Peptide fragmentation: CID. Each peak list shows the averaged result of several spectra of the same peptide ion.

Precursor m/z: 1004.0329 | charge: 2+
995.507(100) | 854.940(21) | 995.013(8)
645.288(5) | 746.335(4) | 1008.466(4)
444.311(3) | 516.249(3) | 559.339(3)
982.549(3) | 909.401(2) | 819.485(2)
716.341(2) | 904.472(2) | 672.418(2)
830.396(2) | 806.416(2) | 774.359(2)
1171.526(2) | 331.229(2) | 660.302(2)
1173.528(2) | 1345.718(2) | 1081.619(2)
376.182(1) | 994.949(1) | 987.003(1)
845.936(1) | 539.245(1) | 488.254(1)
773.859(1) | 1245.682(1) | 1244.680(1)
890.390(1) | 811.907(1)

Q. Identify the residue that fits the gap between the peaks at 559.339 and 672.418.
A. The residue matching the gap of 113.079 is leucine or isoleucine (L/I), residue mass 113.084.

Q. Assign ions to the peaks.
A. 995.507 (parent-NH3++), 854.940 (y14++), 995.013 (parent-H2O++), 645.288 (b6-NH3), 746.335 (b7-NH3), 1008.466 (b9-NH3), 444.311 (y4), 516.249 (b5-NH3), 559.339 (y5), 982.549 (y8), 909.401 (b8-NH3), 819.485 (y7), 716.341 (b12-NH3++), 904.472 (y15++), 672.418 (y6), 830.396 (b14-NH3++), 806.416 (y13++), 774.359 (b13-NH3++ M+1), 1171.526 (b10-NH3), 331.229 (y3), 1345.718 (y11), 1081.619 (y9), 376.182 (int FID), 845.936 (y14-H2O++), 539.245 (int YFID), 773.859 (b13-NH3++), 1245.682 (y10 M+1), 1244.680 (y10)

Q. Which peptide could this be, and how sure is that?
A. QAVPHETYVYFIDLLAK
P(correct): 99%

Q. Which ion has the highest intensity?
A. The m/z 995.507 peak is parent-NH3++, meaning the whole peptide after loss of ammonia.

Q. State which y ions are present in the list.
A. y3, y4, y5, y6, y7, y8, y9, y10, y11, y13, y14 and y15.